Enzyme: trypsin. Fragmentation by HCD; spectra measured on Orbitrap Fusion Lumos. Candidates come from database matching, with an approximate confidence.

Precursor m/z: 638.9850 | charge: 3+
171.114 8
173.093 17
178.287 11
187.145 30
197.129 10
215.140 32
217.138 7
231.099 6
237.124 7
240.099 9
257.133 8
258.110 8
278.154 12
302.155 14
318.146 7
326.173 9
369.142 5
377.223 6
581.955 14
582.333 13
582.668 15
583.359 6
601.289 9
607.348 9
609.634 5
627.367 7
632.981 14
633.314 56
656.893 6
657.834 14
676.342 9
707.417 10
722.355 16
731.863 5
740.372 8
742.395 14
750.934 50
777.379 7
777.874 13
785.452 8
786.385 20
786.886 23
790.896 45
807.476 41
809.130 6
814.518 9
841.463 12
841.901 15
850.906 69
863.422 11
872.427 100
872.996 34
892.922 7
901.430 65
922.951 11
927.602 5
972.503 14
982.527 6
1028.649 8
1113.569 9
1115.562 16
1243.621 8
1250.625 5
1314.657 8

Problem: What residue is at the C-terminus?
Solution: K, that is, lysine.

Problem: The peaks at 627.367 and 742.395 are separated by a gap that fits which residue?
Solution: The peaks are 115.028 apart, matching aspartate (D) with residue mass 115.027.

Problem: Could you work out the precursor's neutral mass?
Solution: The m/z less the proton mass (1.00728), all multiplied by 3, is 1913.933 Da.

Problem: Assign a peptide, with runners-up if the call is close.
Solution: ITEQEAQE[Methyl]MVDHLVMK
Match confidence: good

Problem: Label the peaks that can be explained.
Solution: 850.906 [y14++]; 901.430 [y15++]; 633.314 [precursor-NH3+++]; 215.140 [b2]; 187.145 [a2]; 786.886 [y13++ isotope]; 786.385 [y13++]; 722.355 [y12++]; 1115.562 [y9]; 841.901 [y14-H2O++]; 632.981 [precursor-H2O+++]; 972.503 [y8]; 657.834 [y11++]; 742.395 [y6]; 777.874 [y13-NH3++]; 841.463 [y7]; 278.154 [y2]; 197.129 [b2-H2O]; 240.099 [int(EQ-H2O)]; 326.173 [b3-H2O]; 601.289 [b5]; 1314.657 [y11]; 258.110 [int(EQ)]; 1243.621 [y10]; 627.367 [y5]; 892.922 [y15-NH3++]; 777.379 [y13-H2O++]; 231.099 [int(TE)]; 377.223 [y3]